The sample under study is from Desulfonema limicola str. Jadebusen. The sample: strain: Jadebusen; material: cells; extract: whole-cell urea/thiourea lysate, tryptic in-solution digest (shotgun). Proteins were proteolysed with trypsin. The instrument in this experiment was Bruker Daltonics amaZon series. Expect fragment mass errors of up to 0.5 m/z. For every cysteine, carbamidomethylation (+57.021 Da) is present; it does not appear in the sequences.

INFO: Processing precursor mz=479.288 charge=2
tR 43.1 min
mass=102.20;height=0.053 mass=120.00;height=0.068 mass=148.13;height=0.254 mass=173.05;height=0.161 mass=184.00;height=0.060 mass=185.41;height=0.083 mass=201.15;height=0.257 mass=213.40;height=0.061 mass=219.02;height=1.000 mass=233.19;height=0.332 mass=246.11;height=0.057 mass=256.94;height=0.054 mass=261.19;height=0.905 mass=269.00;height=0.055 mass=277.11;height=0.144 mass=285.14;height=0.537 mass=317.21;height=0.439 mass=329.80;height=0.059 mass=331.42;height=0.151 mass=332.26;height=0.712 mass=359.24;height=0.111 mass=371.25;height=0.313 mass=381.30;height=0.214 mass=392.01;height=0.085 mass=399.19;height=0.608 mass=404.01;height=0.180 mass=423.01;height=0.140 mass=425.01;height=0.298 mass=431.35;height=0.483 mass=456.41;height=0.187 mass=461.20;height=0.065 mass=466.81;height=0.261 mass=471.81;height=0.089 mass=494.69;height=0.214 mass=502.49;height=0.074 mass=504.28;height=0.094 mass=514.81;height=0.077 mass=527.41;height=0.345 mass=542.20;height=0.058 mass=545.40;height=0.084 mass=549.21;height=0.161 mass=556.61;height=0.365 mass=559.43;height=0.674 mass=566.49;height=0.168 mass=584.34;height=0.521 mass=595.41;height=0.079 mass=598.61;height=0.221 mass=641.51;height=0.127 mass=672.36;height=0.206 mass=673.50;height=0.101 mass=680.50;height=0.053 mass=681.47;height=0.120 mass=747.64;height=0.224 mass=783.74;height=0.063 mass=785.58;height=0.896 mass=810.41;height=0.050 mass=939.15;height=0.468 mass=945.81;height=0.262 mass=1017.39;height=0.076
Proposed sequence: TAILGAGGAAR (99%)
Formula: C40H72N14O13 | Explained intensity: 40% | Cleavages seen: 8 of 10 | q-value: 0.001 | Protein: Shikimate dehydrogenase (NADP(+)) (aroE2, A0A975BAB5) | Protein positions: 124-134 | Measured neutral mass: 956.561 Da | Order not shown by the fragments: T1-A2, A10-R11
Fragment assignments: 173.05 b2; 246.11 y2; 317.21 y3; 371.25 a4; 381.30 b4-H2O; 399.19 b4; 431.35 y5; 456.41 b5; 502.49 y6; 527.41 b6; 542.20 y7-NH3; 559.43 y7; 566.49 b7-H2O; 584.34 b7; 641.51 b8; 672.36 y8; 673.50 y8 isotope; 785.58 y9